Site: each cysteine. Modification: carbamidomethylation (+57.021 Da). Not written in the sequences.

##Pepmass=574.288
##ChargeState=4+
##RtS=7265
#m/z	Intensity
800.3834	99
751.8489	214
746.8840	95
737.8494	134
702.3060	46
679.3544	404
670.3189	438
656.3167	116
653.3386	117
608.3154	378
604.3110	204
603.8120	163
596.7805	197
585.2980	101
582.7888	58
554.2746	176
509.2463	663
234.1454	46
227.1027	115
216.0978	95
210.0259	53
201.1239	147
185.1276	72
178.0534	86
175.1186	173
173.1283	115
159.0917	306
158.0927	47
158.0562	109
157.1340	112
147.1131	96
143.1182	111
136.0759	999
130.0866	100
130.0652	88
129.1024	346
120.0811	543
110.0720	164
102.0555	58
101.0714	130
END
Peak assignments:
imm Q 101.0714
imm E 102.0555
imm F 120.0811
imm Y 136.0759
int(LA-CO) 157.1340
y1-NH3+ 158.0927
y1+ 175.1186
int(LA) 185.1276
y4+ 509.2463
b10++ 596.7805
y5+ 608.3154
b11++ 670.3189
y6+ 679.3544
b12++ 751.8489
Candidate: GSKEEQRDYVFYLAVGNYR, high, 90%
Mods: none
Cleavages seen: 7 of 18
Stretches of unproven order: G1-V10, G16-Y18

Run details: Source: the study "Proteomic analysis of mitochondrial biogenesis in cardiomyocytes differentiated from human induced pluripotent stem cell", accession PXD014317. Species listed for the study: Homo sapiens and Mus musculus. Recorded for this sample: material: iPSC-derived cardiomyocytes; time: day 39 of differentiation; extract: mitochondria-enriched protein extract. Digest: trypsin. Acquisition was done on Q Exactive.